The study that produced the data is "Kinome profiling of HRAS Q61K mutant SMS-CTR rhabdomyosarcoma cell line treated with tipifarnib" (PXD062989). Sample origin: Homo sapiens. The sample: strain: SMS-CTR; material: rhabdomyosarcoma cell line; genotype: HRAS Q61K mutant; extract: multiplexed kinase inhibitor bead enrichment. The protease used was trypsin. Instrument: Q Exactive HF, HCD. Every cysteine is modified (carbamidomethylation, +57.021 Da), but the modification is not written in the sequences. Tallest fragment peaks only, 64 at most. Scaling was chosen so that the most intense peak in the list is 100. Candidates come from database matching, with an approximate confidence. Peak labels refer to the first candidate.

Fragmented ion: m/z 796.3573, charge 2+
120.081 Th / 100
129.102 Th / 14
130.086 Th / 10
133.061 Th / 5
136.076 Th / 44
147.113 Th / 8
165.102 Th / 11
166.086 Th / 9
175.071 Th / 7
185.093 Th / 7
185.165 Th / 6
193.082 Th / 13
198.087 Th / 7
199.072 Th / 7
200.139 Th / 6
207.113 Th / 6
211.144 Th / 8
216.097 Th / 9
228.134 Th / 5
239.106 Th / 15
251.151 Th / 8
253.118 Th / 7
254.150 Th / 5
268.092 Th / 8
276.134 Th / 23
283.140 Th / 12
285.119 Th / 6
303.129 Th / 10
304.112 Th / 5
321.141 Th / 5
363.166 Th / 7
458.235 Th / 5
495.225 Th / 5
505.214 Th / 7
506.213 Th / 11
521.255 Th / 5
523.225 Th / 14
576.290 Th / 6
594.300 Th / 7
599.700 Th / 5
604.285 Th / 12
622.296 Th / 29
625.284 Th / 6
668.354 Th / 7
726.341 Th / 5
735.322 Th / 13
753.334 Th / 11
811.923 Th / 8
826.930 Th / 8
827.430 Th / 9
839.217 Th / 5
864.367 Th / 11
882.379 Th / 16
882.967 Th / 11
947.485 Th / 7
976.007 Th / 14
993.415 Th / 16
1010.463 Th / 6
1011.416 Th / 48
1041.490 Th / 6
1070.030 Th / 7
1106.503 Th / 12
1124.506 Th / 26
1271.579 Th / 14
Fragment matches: {"y2": 193.082, "y3": 321.141, "b4": 523.225, "b5": 622.296, "b6": 753.334, "b7": 882.379, "b8": 1011.416, "b8²⁺": 506.213, "b9": 1124.506, "b10": 1271.579, "y2-H2O": 175.071, "y3-H2O": 303.129, "y3-NH3": 304.112, "b4-H2O": 505.214, "b5-H2O": 604.285, "b6-H2O": 735.322, "b7-H2O": 864.367, "b8-H2O": 993.415, "b9-H2O": 1106.503, "a5": 594.300, "internal QS-H2O": 198.087, "internal QS": 216.097, "internal FQ": 276.134, "internal FQS": 363.166, "imm F": 120.081}
Best candidate: EQQHVMEELFQSS
Certainty: 99%
PTMs: none
Formula: C67H102N18O25S
Calculated mass: 1590.6984 Da
Mass error: +1.0 ppm
Bonds covered: 8 of 12
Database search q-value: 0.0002
Precursor neutral mass: 1590.700 Da
Order taken from the database: E1-H4